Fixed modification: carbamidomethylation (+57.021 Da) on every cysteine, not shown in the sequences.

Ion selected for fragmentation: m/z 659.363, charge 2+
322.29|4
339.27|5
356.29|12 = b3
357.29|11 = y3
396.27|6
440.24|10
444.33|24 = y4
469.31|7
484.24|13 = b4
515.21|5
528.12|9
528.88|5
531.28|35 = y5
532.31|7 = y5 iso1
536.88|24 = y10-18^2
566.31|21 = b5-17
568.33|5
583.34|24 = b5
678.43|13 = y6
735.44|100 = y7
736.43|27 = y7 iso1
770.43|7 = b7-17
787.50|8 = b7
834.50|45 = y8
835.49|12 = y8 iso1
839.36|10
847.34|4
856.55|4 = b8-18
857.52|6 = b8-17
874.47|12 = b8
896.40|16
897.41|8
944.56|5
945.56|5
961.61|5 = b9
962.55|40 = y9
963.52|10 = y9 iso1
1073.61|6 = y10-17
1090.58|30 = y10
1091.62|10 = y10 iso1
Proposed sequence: NLQQVGFSSPLK (firm)
Chemical formula: C59H96N16O18; Explained intensity: 83%; Bonds covered: 8 of 11; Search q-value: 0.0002; From protein: Type 2 DNA topoisomerase 6 subunit B (top6B, A0A150WNL2); Organism: Bdellovibrio bacteriovorus

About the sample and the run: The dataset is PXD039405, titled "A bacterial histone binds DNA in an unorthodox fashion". Conditions of this sample: organism: Bdellovibrio bacteriovorus; material: cells; extract: sucrose gradient top fraction (soluble cytosolic proteins); method: LTQ Orbitrap Velos, CID, 120 min stepped gradient. Protease: trypsin. Frag. method: CID. Fragment tolerance: 0.5 m/z.